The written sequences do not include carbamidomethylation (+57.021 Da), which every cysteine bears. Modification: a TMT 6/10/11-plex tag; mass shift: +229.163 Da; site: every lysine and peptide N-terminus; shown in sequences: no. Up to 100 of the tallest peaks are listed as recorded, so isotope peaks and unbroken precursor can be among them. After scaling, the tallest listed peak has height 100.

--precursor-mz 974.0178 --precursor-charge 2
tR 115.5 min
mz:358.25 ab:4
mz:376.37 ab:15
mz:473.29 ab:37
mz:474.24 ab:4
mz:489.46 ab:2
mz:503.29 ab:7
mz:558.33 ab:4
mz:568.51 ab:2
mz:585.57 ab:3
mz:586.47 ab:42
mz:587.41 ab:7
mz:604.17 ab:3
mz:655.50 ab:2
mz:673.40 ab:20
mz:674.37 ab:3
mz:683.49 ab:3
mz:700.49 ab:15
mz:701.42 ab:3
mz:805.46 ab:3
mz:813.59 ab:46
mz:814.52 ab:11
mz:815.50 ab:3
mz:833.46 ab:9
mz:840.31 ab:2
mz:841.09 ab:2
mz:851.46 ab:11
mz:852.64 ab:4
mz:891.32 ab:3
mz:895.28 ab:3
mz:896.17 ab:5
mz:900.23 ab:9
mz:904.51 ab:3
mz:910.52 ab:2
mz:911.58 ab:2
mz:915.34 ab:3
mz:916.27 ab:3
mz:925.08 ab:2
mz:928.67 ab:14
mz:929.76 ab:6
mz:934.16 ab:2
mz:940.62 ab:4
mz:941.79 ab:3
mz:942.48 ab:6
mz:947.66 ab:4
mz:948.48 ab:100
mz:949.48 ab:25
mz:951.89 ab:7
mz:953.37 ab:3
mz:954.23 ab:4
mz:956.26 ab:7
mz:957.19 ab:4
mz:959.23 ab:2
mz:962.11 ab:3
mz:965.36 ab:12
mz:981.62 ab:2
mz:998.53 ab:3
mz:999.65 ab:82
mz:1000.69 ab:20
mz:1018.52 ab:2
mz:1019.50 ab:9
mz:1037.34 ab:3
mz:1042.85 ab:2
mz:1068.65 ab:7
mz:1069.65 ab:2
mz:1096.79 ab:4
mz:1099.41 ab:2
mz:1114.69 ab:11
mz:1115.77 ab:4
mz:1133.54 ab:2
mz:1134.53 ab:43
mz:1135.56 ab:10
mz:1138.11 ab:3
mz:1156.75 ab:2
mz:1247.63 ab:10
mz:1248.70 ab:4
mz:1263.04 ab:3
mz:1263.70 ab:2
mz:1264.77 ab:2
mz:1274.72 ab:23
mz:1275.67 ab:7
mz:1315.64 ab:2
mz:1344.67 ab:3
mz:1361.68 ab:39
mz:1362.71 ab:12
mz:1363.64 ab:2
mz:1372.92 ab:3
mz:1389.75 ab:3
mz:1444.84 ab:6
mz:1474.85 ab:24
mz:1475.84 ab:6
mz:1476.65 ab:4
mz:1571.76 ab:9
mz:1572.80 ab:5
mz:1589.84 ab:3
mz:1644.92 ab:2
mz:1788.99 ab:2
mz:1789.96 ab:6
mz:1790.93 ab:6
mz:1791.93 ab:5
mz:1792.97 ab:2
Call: AGDISCN[Deamidated]ADINPLK - 99%
Calculated mass: 1946.0185 Da
Intensity explained: 75%
Bonds covered: 11 of 13
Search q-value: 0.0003
From protein: Integrin alpha-2 (ITGA2, P17301)
Location: 1014-1027
Observed mass: 1946.021 Da
Order taken from the database: A1-G2, I4-S5
Peak annotations:
  358.25 b2
  376.37 y1
  473.29 b3
  474.24 b3 iso1
  489.46 y2
  586.47 y3
  587.41 y3 iso1
  655.50 b5-18
  673.40 b5
  674.37 b5 iso1
  683.49 y4-17
  700.49 y4
  701.42 y4 iso1
  805.46 a6
  813.59 y5
  814.52 y5 iso1
  833.46 b6
  910.52 y6-18
  928.67 y6
  929.76 y6 iso1
  948.48 b7
  949.48 b7 iso1
  965.36 p-18^2
  981.62 y7-18
  999.65 y7
  1000.69 y7 iso1
  1019.50 b8
  1114.69 y8
  1115.77 y8 iso1
  1134.53 b9
  1135.56 b9 iso1
  1247.63 b10
  1248.70 b10 iso1
  1274.72 y9
  1275.67 y9 iso1
  1361.68 y10 or b11
  1474.85 y11
  1475.84 y11 iso1
  1571.76 b13
  1589.84 y12

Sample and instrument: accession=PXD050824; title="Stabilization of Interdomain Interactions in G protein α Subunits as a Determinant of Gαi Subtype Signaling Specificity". Sample: Homo sapiens. The protein sample was treated with trypsin for digestion. The mass spectrometer used was Orbitrap Fusion, with CID as the fragmentation method. Fragment m/z values are accurate only to about 0.5.